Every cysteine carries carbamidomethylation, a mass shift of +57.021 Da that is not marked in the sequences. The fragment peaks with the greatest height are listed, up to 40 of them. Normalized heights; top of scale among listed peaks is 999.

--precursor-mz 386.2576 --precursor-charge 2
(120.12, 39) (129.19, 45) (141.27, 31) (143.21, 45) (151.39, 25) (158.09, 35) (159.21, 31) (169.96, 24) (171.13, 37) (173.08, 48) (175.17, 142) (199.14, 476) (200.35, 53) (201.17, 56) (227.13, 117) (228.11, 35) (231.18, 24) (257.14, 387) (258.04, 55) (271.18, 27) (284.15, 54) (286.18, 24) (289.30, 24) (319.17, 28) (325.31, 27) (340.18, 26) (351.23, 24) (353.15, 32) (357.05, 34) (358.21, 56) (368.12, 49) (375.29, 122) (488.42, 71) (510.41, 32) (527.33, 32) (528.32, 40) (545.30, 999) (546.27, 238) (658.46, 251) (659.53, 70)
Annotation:
y1 +R	175.17
y3 +SI	375.29
y4 +I	488.42
y5 +G	545.30
y6 +L	658.46
b2 +IL	227.13
b3 +G	284.15
y1-NH3	158.09
y2-NH3	271.18
y3-NH3	358.21
y5-H2O	527.33
y5-NH3	528.32
a2	199.14
y5 M+1	546.27
y6 M+1	659.53
Shortlist:
1. ILGISIR | highly likely, 90%
2. LIGLSLR | less likely, 5%
PTMs: none; Chemical formula: C35H66N10O9; Theoretical neutral mass: 770.5014 Da; Precursor mass error: -1.0 ppm; Order taken from the database: S5-I6

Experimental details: Sample origin: Methylorubrum extorquens PA1. Sample details: strain: PA1; material: bacterial cells. The proteins were cleaved with trypsin. Setup: Orbitrap Fusion, HCD. MS2 resolution: low (0.5 m/z tolerance).